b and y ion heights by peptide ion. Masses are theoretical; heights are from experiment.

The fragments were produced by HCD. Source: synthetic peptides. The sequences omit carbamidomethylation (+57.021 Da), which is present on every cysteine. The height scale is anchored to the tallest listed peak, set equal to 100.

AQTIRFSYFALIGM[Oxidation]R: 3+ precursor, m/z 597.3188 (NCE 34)
175.119	39 (y1)
200.103	26 (b2)
303.176	4 (y5^2+)
322.154	5 (y2)
379.176	92 (y3)
484.253	6 (b8^2+)
492.260	100 (y4)
557.788	10 (b9^2+)
570.336	10 (b5)
605.344	62 (y5)
676.381	46 (y6)
688.861	5 (y11^2+)
717.404	6 (b6)
745.403	9 (y12^2+)
795.927	41 (y13^2+)
804.436	24 (b7)
967.500	68 (b8)
986.513	11 (y8)
1114.568	22 (b9)
1185.605	42 (b10)
1298.689	11 (b11)

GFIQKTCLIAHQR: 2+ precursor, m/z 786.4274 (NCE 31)
175.119	13 (y1)
205.097	24 (b2)
303.178	13 (y2)
318.181	26 (b3)
440.236	23 (y3)
446.240	6 (b4)
499.764	2 (y8^2+)
511.274	44 (y4)
563.811	24 (y9^2+)
574.335	3 (b5)
624.358	20 (y5)
627.840	19 (y10^2+)
675.382	12 (b6)
684.382	22 (y11^2+)
699.372	2 (b12^2+)
737.442	14 (y6)
757.917	3 (y12^2+)
835.413	3 (b7)
897.472	40 (y7)
948.497	4 (b8)
998.520	100 (y8)
1061.581	5 (b9)
1126.615	50 (y9)
1132.618	3 (b10)
1254.674	30 (y10)
1269.677	4 (b11)
1367.758	2 (y11)
1397.736	3 (b12)

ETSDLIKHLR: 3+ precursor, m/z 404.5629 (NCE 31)
175.119	23 (y1)
213.135	13 (y3^2+)
231.098	1 (b2)
277.182	13 (y4^2+)
288.203	24 (y2)
333.724	22 (y5^2+)
390.266	35 (y6^2+)
425.262	88 (y3)
447.780	39 (y7^2+)
491.296	71 (y8^2+)
541.819	8 (y9^2+)
553.357	100 (y4)
666.441	42 (y5)
779.525	12 (y6)
894.552	5 (y7)

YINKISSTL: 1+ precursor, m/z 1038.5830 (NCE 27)
277.155	11 (b2)
391.198	17 (b3)
519.293	43 (b4)
632.377	100 (b5)
648.393	13 (y6)
719.409	28 (b6)
762.436	16 (y7)
806.441	14 (b7)
907.488	27 (b8)